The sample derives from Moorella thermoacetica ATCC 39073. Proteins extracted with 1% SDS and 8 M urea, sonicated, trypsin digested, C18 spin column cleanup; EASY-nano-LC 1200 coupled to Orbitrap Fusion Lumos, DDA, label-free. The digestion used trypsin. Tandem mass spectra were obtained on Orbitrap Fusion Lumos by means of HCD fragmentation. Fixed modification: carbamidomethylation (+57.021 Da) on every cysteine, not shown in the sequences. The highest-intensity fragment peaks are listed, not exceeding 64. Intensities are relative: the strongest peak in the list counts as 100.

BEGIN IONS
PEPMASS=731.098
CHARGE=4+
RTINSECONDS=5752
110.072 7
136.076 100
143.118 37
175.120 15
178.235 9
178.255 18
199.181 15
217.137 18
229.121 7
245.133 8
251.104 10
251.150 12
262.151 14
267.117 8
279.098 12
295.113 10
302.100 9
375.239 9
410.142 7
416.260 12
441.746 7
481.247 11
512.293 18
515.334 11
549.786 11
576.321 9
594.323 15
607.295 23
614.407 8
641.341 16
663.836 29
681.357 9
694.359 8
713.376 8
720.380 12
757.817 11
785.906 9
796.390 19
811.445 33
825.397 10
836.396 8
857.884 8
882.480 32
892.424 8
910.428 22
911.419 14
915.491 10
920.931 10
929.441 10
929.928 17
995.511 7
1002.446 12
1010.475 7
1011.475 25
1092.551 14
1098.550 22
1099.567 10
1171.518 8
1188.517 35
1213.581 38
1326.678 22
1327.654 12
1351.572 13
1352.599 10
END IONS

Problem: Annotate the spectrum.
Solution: imm. H 110.072; imm. Y 136.076; y1+ 175.120; internal MI-CO 217.137; internal ID 229.121; internal MI 245.133; internal YD-CO 251.104; b2+ 251.150; y2+ 262.151; internal YM-CO 267.117; internal YD 279.098; internal YM 295.113; y3+ 375.239; y8++ 441.746; b4+ 481.247; y4+ 512.293; y10++ 549.786; b5-H2O+ 576.321; b5+ 594.323; y11++ 607.295; y5+ 641.341; y12++ 663.836; b6+ 681.357; y13++ 720.380; y14++ 785.906; b7+ 796.390; y7+ 811.445; y8+ 882.480; b8-H2O+ 892.424; b8+ 910.428; y10+ 1098.550; b10+ 1188.517; y11+ 1213.581; y12+ 1326.678; b11+ 1351.572

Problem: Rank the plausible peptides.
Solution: HLETLSDNYDYMIIDSEAGLEHISR (confidence 0.99)